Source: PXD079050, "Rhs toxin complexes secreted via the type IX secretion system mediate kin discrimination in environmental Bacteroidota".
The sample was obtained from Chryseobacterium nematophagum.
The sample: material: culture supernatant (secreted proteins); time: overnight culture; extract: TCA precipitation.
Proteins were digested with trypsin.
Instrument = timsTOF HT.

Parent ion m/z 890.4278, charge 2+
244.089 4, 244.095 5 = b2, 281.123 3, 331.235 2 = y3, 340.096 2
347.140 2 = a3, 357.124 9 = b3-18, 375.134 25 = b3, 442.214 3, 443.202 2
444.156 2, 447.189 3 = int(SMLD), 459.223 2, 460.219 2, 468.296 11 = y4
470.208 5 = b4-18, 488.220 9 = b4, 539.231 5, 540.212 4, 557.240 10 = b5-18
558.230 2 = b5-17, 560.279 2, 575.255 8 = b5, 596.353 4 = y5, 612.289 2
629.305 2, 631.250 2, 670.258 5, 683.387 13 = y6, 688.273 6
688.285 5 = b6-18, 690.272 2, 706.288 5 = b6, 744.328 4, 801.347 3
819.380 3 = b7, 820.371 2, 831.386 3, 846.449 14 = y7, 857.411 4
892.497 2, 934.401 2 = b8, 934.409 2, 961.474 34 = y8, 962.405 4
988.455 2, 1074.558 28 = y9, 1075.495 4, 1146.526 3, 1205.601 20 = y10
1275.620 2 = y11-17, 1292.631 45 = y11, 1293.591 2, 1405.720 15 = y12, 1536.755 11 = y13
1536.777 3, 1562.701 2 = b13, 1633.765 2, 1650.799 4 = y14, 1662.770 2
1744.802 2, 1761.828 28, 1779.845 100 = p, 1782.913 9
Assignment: ENMLSMLDYSQHIAK
Reliability: 99%
Chemical formula: C76H122N20O25S2 | Precursor error: +4.4 ppm | Explained intensity: 75% | Bonds covered: 13 of 14 | Protein match: Phosphoserine aminotransferase (serC, A0A3M7LCU4) | Species: Chryseobacterium nematophagum | Measured neutral mass: 1778.841 Da | Order taken from the database: A14-K15